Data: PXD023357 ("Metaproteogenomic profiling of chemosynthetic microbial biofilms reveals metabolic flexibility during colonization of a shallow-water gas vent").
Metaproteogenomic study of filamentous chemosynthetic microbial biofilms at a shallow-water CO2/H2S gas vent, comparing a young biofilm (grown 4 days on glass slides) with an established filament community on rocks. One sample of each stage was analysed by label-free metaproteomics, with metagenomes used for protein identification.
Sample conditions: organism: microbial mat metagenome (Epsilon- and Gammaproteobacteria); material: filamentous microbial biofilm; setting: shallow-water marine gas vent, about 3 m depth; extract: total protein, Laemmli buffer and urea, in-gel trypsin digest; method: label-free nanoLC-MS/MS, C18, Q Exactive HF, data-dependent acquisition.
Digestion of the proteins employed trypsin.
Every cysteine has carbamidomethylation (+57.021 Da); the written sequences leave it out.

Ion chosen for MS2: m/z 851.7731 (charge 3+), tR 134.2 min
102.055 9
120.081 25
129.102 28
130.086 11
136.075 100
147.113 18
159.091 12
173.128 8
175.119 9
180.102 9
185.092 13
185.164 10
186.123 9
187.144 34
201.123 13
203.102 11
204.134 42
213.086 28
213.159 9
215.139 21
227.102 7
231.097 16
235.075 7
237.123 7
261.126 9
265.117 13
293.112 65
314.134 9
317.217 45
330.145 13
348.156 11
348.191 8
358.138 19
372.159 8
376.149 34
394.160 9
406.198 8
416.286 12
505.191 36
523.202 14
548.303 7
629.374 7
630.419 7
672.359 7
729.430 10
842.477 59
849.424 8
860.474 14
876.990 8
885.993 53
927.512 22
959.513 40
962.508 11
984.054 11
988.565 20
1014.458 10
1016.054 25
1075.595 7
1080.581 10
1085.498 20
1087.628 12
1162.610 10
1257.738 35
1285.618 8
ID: ETYEIM[+15.9949]SPESIGLVKDDTLVLGK - 99%
Mass error: +1.7 ppm; Matched intensity: 85%; Cleavages seen: 16 of 22; Measured neutral mass: 2552.297 Da; Order not fixed by the main ion series: E1-T2, P8-E9, S10-I11, G12-L13, T18-L19
Fragment assignments:
102.055,a1
129.102,y1-H2O
130.086,y1-NH3
136.075,immonium Y
147.113,y1
173.128,int SI-CO
185.092,int SP
185.164,int LV-CO
186.123,y2-H2O
187.144,int TL-CO
201.123,int SI
203.102,a2
204.134,y2
213.086,b2-H2O
213.159,int LV
215.139,int TL
227.102,int PE
231.097,b2
235.075,int M[+15.9949]S
237.123,int TY-CO
261.126,int IM[+15.9949]
265.117,int TY
293.112,int YE
314.134,int SPE
317.217,y3
330.145,int IM[+15.9949]S-H2O
348.156,int IM[+15.9949]S
376.149,b3-H2O
394.160,b3
406.198,int YEI
416.286,y4
505.191,b4-H2O
523.202,b4
629.374,y12++
630.419,y6
729.430,y14++
842.477,y16++
860.474,y8
876.990,y17-H2O++
885.993,y17++
927.512,y18-CH4SO++
959.513,y18++
984.054,y19-CH4SO++
988.565,y9
1016.054,y19++
1080.581,y20++
1087.628,y10
1257.738,y12